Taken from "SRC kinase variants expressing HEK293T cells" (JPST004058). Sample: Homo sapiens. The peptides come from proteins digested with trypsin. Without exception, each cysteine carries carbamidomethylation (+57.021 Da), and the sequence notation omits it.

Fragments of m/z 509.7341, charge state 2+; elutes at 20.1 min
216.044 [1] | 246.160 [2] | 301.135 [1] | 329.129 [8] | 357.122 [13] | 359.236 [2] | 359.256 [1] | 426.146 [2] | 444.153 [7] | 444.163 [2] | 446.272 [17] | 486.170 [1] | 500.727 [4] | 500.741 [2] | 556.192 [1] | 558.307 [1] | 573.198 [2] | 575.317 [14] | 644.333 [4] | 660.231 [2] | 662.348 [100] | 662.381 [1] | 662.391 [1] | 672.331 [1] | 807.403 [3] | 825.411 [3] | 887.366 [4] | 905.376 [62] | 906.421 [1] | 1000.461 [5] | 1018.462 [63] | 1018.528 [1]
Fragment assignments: 216.044 immonium Y(ph); 246.160 y2; 329.129 a2; 357.122 b2; 359.236 y3; 426.146 b3-H2O; 444.153 b3; 446.272 y4; 500.727 prec-H2O++; 573.198 b4; 575.317 y5; 644.333 y6-H2O; 660.231 b5; 662.348 y6; 887.366 y7-H2O; 905.376 y7; 1018.462 prec
Possible peptides:
1. LY(ph)SESLAR - 99%
Mods: phosphorylation on Y2
Theoretical neutral mass: 1017.4532 Da
Precursor error: +0.4 ppm
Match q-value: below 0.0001